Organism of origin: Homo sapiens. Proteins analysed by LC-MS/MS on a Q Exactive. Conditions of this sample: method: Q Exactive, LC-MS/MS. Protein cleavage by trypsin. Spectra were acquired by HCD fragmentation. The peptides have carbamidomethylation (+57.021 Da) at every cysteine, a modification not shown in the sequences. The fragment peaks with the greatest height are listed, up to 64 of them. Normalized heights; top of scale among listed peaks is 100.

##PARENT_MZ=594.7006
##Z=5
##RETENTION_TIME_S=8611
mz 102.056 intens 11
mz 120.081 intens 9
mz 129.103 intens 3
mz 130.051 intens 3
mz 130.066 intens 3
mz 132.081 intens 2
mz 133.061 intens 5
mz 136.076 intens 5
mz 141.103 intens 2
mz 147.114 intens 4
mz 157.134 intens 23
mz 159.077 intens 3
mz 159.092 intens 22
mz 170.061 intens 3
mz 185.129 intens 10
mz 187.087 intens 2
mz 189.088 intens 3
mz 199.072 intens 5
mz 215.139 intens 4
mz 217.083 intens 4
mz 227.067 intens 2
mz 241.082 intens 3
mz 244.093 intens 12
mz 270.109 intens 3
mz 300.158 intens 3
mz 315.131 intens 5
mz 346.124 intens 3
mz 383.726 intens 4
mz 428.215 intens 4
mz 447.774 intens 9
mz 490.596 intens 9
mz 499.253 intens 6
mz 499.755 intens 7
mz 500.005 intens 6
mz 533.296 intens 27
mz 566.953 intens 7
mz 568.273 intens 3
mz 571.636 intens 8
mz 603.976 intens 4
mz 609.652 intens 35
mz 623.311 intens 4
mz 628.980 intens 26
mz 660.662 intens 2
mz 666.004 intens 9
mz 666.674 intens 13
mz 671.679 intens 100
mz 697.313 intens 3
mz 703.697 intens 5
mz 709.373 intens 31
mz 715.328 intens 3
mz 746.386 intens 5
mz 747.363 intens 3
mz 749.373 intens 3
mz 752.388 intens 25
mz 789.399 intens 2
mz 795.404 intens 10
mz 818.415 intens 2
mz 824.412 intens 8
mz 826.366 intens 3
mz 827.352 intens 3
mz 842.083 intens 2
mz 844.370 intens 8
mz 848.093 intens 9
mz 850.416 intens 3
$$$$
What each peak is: 102.056 = imm. E, 120.081 = imm. F, 129.103 = y1-H2O, 147.114 = y1, 157.134 = a2, 159.077 = int. AS, 159.092 = imm. W, 185.129 = b2, 189.088 = int. SE-CO, 199.072 = int. SE-H2O, 217.083 = int. SE, 244.093 = int. DQ, 300.158 = b3, 315.131 = int. DQA, 346.124 = int. SEE, 428.215 = b4, 447.774 = y7++, 499.253 = b5, 533.296 = y13+++, 568.273 = b6-H2O, 571.636 = y14+++, 609.652 = y15+++, 671.679 = y16+++, 697.313 = b7-H2O, 709.373 = y17+++, 715.328 = b7, 752.388 = y18+++, 795.404 = y19+++, 824.412 = y20+++, 826.366 = b8-H2O, 827.352 = b8-NH3, 844.370 = b8, 848.093 = y21+++
Match: ALDQASEEIWNDFREAAEAHRQVRK
Confidence in the match: firm
Alternatives: none close
PTMs: none | Mass error: +4.3 ppm | Intensity explained: 72% | Taxon: Homo sapiens | Observed mass: 2968.467 Da | Residues whose order the peaks leave open: A1-L2, F13-E18, A19-R24